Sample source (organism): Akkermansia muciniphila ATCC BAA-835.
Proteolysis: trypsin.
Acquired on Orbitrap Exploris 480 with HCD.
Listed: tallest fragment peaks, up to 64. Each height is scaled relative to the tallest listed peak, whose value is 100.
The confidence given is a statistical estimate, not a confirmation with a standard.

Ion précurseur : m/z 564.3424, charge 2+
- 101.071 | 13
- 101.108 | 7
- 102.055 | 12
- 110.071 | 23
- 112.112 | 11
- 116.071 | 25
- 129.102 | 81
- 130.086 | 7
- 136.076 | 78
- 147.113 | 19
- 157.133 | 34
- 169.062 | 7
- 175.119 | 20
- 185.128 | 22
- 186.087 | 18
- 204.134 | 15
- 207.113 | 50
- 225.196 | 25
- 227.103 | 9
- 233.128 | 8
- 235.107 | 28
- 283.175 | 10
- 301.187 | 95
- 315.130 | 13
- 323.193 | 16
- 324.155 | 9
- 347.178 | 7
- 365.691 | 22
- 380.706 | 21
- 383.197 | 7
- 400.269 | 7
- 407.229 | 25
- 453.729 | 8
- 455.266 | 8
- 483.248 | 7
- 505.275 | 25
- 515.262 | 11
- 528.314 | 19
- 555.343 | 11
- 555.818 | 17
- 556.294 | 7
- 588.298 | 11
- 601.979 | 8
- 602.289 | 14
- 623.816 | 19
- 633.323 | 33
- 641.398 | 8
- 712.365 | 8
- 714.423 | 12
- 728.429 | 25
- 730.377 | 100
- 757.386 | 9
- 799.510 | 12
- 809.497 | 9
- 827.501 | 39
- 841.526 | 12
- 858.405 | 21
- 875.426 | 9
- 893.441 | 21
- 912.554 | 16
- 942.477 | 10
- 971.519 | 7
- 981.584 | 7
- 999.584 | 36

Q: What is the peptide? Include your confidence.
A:
1. KSALSIGGLPGK | 99%

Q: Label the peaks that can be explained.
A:
- y1 +K, 147.113
- y2 +G, 204.134
- y3 +P, 301.187
- y6 +GGL, 528.314
- y7 +I, 641.398
- y8 +S, 728.429
- y10 +AL, 912.554
- y11 +S, 999.584
- b8, 714.423
- b9 +L, 827.501
- b11 +PG, 981.584
- y1-18, 129.102
- y1-17, 130.086
- y3-18, 283.175
- b9-18, 809.497
- a1, 101.108
- a9, 799.510
- precursor-18^2, 555.343
Likely interfering peptide: AYYPPEPYK, charge 2, m/z 564.27; its peaks: b2 235.107, y3 407.229, y5 633.323, y6 730.377, y7 893.441